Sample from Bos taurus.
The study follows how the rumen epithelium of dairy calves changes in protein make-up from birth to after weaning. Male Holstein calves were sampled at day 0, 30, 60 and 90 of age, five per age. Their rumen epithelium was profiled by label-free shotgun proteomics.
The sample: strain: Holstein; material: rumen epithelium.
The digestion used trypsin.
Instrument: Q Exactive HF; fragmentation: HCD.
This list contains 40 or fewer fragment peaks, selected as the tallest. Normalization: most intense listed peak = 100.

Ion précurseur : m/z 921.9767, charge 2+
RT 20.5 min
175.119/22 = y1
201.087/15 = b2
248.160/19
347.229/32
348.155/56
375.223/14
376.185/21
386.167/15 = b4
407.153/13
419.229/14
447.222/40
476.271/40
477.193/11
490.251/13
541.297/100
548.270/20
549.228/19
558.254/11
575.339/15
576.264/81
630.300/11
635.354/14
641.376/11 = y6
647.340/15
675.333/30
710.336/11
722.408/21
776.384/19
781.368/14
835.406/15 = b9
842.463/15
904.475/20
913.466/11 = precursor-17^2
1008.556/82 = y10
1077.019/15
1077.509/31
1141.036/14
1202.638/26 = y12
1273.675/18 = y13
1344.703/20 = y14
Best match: EANALAAGHPAQAPAINAR
Confidence in the match: very likely
Modified residues: none; Formula: C78H127N27O25; Calculated mass: 1841.9496 Da; Precursor mass error: -5.9 ppm; Cleavages seen: 8 of 18; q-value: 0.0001; Species: Bos taurus; Measured neutral mass: 1841.939 Da